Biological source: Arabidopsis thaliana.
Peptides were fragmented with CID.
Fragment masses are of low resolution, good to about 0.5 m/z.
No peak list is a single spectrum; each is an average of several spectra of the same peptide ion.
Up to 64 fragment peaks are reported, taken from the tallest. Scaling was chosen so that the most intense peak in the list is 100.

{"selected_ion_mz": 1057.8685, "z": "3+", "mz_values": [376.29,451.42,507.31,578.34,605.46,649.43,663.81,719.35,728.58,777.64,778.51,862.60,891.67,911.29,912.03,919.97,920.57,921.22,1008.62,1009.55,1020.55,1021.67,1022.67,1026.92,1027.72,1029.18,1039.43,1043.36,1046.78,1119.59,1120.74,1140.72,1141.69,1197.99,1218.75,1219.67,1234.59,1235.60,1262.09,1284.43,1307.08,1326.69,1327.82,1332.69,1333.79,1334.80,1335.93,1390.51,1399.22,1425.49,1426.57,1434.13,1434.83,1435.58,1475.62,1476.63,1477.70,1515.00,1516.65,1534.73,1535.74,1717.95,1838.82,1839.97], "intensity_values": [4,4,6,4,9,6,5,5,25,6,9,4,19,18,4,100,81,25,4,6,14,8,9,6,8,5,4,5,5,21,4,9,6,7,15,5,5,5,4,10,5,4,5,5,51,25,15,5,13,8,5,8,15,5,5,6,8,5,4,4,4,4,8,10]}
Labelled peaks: 451.42 -> y(1) +K(+304.21), 605.46 -> y(3) +PG, 862.60 -> y(5) +TR, 1009.55 -> y(6) +F, 1140.72 -> y(7) +M, 1326.69 -> y(9) +GE, 728.58 -> y(10)^2+ +E, 1838.82 -> y(14), 919.97 -> y(14)^2+, 1026.92 -> y(16)^2+ +VD, 1262.09 -> y(20)^2+, 376.29 -> b(1) +(+304.21)-A, 507.31 -> b(2) +M, 578.34 -> b(3) +A, 649.43 -> b(4) +A, 778.51 -> b(5) +E, 1020.55 -> b(7) +IE, 1119.59 -> b(8) +V, 1218.75 -> b(9) +V, 1333.79 -> b(10) +D, 1284.43 -> b(21)^2+, 1332.69 -> b(22)^2+ +P, 911.29 -> y(14)-18^2+, 891.67 -> y(13)^2+ or b(6), 1021.67 -> b(7) M+1, 1120.74 -> b(8) M+1, 1141.69 -> y(7) M+1, 1219.67 -> b(9) M+1, 1334.80 -> b(10) M+1, 1839.97 -> y(14) M+1
Proposed sequence: (+304.21)-AMAAEIEVVDGPNDEGEMFTRPGK(+304.21) - 0.99
Modified residues: an iTRAQ 8-plex tag on the N-terminus and an iTRAQ 8-plex tag on K24; Bonds covered: 17 of 23